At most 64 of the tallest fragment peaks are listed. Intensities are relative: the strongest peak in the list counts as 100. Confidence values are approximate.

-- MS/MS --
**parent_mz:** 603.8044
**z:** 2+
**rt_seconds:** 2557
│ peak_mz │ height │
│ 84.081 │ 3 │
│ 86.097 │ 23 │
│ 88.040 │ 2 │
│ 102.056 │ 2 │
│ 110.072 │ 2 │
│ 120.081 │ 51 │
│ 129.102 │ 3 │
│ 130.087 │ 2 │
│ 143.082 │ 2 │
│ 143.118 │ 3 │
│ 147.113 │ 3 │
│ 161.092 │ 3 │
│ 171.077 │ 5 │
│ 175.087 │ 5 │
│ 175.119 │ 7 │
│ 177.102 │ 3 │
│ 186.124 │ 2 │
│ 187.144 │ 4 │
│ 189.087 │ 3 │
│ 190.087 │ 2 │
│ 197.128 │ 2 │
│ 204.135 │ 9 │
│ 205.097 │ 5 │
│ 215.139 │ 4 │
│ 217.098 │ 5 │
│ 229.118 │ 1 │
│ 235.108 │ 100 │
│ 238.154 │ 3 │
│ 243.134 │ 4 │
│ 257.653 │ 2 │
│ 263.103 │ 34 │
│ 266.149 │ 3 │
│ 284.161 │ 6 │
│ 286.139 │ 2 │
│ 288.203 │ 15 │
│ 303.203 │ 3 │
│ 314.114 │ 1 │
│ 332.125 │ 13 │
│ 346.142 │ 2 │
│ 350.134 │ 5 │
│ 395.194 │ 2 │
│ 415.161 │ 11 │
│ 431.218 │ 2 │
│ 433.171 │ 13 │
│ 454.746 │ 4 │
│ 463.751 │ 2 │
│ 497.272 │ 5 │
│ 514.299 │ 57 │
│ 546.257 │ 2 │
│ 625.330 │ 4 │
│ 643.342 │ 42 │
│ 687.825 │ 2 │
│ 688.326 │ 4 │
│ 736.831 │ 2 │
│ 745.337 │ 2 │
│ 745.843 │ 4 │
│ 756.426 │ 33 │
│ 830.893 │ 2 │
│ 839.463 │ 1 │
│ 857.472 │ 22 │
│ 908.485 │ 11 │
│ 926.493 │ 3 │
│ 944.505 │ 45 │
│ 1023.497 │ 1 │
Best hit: DFSTIEPELR - 99%
PTMs: none
Calculated monoisotopic mass: 1205.5928 Da
Error: +1.2 ppm
Explained intensity: 81%
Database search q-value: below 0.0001
Species: Photorhabdus laumondii
Order not shown by the fragments: D1-F2, P7-E8
Ions assigned:
- imm. L/I, 86.097
- a1, 88.040
- imm. E, 102.056
- imm. F, 120.081
- ST-28 internal, 161.092
- ST-18 internal, 171.077
- y1, 175.119
- TI-28 internal, 187.144
- ST internal, 189.087
- TI-18 internal, 197.128
- TI internal, 215.139
- a2, 235.108
- IE internal, 243.134
- b2, 263.103
- y2, 288.203
- b3-18, 332.125
- b3, 350.134
- STIE internal, 431.218
- b4-18, 433.171
- y8-18^2+, 463.751
- y4-17, 497.272
- y4, 514.299
- b5-18, 546.257
- y5-18, 625.330
- y5, 643.342
- y6, 756.426
- y7-18, 839.463
- y7, 857.472
- y8-18, 926.493
- y8, 944.505

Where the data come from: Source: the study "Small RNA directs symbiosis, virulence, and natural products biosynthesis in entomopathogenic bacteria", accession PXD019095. This sample is of Photorhabdus laumondii origin. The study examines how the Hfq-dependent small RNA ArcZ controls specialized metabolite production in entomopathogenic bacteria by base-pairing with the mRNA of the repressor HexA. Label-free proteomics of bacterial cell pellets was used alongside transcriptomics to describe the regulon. Protease used: trypsin. Spectrometer: Q Exactive.